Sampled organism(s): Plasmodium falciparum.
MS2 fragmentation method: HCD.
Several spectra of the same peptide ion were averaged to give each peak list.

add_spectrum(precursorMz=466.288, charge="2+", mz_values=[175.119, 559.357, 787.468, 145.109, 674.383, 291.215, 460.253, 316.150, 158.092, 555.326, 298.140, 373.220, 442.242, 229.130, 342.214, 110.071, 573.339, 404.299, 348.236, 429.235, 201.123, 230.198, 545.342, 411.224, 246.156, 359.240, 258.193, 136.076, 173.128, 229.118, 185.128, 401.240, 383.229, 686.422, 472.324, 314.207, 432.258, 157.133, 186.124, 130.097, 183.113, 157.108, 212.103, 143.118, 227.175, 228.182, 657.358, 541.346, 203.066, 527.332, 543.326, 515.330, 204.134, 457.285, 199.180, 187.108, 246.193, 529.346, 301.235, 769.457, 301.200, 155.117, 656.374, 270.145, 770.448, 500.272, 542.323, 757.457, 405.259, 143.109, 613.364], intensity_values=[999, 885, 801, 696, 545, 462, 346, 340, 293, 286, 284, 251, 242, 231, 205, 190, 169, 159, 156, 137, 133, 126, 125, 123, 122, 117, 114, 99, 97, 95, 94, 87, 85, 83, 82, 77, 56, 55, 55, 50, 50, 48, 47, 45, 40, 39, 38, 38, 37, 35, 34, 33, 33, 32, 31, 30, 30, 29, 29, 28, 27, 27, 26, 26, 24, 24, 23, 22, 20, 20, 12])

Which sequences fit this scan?
[iTRAQ4plex]-LDSILAR (secure)

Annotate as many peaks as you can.
intact tag: 145.109
y1-H2O: 157.108
internal-LA-CO: 157.133
y1-NH3: 158.092
internal-SI-CO: 173.128
y1: 175.119
internal-SI-H2O: 183.113
internal-LA: 185.128
internal-IL-CO: 199.180
internal-SI: 201.123
internal-DS: 203.066
internal-IL: 227.175
y2-NH3: 229.130
a1: 230.198
y2: 246.156
b1: 258.193
internal-DSI-H2O: 298.140
internal-SIL: 314.207
internal-DSI: 316.150
y3-NH3: 342.214
y3: 359.240
b2: 373.220
internal-DSIL: 429.235
a3: 432.258
b3-H2O: 442.242
p-H2O++: 457.285
b3: 460.253
y4: 472.324
y5-H2O: 541.346
a4: 545.342
b4-H2O: 555.326
y5: 559.357
b4: 573.339
y6-H2O: 656.374
y6-NH3: 657.358
y6: 674.383
b5: 686.422
b6: 757.457